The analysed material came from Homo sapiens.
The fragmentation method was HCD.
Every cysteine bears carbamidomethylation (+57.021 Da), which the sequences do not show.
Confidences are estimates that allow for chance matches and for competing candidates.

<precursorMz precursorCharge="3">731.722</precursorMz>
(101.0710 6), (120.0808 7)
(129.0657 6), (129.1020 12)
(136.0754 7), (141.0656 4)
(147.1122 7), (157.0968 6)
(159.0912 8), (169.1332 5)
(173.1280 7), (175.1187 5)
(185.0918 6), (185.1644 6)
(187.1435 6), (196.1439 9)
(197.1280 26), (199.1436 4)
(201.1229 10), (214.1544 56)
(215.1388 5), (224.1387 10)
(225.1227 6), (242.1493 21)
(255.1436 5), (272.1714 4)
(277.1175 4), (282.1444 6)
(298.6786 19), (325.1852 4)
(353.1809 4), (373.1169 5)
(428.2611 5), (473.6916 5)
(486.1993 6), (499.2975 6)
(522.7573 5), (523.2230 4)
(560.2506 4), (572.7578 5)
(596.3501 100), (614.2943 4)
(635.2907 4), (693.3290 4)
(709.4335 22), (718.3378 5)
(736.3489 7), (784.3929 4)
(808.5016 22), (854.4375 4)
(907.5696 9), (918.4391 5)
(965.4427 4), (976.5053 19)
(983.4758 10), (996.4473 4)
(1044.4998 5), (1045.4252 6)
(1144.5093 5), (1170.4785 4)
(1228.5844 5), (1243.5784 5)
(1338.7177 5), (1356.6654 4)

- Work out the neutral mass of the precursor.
  Using (m/z − 1.00728) × 3, the mass is 2192.144 Da.

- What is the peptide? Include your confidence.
  QLPDCLKGCDVVVIPAGVPR
Posterior probability: 99%

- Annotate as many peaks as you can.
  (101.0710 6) a1, (120.0808 7) n/a
(129.0657 6) int AG, (129.1020 12) int GV-CO
(136.0754 7) n/a, (141.0656 4) n/a
(147.1122 7) n/a, (157.0968 6) int GV
(159.0912 8) n/a, (169.1332 5) int VP-CO
(173.1280 7) n/a, (175.1187 5) y1
(185.0918 6) n/a, (185.1644 6) n/a
(187.1435 6) n/a, (196.1439 9) n/a
(197.1280 26) int VP, (199.1436 4) int VV
(201.1229 10) n/a, (214.1544 56) a2
(215.1388 5) n/a, (224.1387 10) b2-H2O
(225.1227 6) b2-NH3, (242.1493 21) b2
(255.1436 5) y2-NH3, (272.1714 4) y2
(277.1175 4) n/a, (282.1444 6) n/a
(298.6786 19) y6^2, (325.1852 4) int PAGV
(353.1809 4) n/a, (373.1169 5) int PDC
(428.2611 5) y4, (473.6916 5) n/a
(486.1993 6) int LPDC, (499.2975 6) y5
(522.7573 5) n/a, (523.2230 4) n/a
(560.2506 4) n/a, (572.7578 5) n/a
(596.3501 100) y6, (614.2943 4) int PDCLK
(635.2907 4) n/a, (693.3290 4) b12^2
(709.4335 22) y7, (718.3378 5) n/a
(736.3489 7) n/a, (784.3929 4) n/a
(808.5016 22) y8, (854.4375 4) n/a
(907.5696 9) y9, (918.4391 5) n/a
(965.4427 4) n/a, (976.5053 19) y18^2
(983.4758 10) n/a, (996.4473 4) n/a
(1044.4998 5) n/a, (1045.4252 6) n/a
(1144.5093 5) n/a, (1170.4785 4) b10-NH3
(1228.5844 5) n/a, (1243.5784 5) n/a
(1338.7177 5) y13, (1356.6654 4) n/a

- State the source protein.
  Malate dehydrogenase, mitochondrial (MDH2, P40926), residues 85 to 104.

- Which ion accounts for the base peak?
  The m/z 596.3501 peak is y6, meaning the last 6 residues (PAGVPR), charge 1+.

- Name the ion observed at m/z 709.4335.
  Ion y7 is the peak at m/z 709.4335: the last 7 residues (IPAGVPR), charge 1+.